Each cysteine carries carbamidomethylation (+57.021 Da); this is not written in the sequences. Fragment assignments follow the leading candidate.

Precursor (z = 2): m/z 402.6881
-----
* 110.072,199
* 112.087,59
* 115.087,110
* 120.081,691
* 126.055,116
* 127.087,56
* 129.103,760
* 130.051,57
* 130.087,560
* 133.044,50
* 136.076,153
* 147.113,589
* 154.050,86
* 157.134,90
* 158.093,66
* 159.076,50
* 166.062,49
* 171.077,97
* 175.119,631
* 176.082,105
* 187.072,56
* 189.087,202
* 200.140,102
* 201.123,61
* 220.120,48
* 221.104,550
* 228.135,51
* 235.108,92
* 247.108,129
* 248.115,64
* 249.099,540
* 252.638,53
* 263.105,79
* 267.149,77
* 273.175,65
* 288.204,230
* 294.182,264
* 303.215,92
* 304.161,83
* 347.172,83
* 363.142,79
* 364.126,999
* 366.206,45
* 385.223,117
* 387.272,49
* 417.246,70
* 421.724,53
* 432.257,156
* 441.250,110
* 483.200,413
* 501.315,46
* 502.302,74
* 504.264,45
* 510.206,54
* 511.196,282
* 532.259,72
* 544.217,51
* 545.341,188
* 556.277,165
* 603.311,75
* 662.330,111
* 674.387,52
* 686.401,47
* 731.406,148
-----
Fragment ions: none
Call: unidentified

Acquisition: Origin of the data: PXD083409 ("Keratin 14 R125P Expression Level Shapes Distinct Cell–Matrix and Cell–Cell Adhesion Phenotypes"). Biological source: Homo sapiens. The sample: material: integrin adhesion complexes from keratinocytes; time: 72 h culture; extract: DTBP-crosslinked integrin adhesion complex isolation, in-gel trypsin digestion. Cleavage enzyme: trypsin. Mass spectrometer used: Q Exactive HF.